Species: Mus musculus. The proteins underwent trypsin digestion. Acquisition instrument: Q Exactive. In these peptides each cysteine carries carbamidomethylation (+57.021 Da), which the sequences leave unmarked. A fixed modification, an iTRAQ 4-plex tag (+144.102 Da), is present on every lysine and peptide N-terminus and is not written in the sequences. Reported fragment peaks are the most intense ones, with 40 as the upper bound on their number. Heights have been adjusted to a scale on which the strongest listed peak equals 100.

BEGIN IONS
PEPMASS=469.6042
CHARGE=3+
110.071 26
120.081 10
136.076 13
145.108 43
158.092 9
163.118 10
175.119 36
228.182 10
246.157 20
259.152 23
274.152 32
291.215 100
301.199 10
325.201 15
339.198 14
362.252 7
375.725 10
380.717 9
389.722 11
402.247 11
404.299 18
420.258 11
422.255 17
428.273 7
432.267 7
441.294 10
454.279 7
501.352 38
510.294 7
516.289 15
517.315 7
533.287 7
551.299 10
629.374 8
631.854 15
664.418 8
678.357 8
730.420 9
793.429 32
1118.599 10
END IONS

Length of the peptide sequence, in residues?
The peptide has 9 residues.

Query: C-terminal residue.
Arginine [R].

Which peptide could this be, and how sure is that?
MKETLQNVR
Match confidence: 99%
Runners-up: -

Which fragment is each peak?
mz,ion
145.108,tag ion
158.092,y1-NH3
175.119,y1
339.198,b3^2
380.717,b4-H2O^2
389.722,b4^2
510.294,b6^2
516.289,y4
629.374,y5
730.420,y6

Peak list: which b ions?
b3, b4 and b6.

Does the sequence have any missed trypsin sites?
1, located after K2.